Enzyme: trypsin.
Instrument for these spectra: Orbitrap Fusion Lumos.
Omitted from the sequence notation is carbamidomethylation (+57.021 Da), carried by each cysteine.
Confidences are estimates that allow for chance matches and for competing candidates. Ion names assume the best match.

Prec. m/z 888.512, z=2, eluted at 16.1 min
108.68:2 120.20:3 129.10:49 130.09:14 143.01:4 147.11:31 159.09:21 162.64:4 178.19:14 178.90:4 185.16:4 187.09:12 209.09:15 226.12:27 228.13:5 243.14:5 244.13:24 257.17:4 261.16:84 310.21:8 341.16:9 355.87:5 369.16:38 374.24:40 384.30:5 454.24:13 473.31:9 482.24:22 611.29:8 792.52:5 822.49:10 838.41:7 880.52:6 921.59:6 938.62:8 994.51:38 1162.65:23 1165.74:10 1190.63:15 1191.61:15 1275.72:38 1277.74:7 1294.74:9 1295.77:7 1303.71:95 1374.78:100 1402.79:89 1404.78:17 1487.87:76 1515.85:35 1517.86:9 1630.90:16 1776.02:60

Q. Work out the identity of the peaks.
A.
y1 +K	147.11
y2 +N	261.16
y3 +I	374.24
y4 +V	473.31
y8	938.62
y10 +NI	1165.74
b3 +[Gln->pyro-Glu]-QAW	369.16
b4 +L	482.24
b5 +E	611.29
b7 +NI	838.41
b8 +R	994.51
b10 +PV	1190.63
b11 +L	1303.71
b12 +V	1402.79
y1-H2O	129.10
y1-NH3	130.09
y2-NH3	244.13
y8-NH3	921.59
a3	341.16
a4	454.24
a11	1275.72
a12	1374.78
precursor	1776.02
internal NI	228.13
internal PVL	310.21
immonium W	159.09

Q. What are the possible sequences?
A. [Gln->pyro-Glu]-QAWLENIRPVLVINK
Conf.: 99%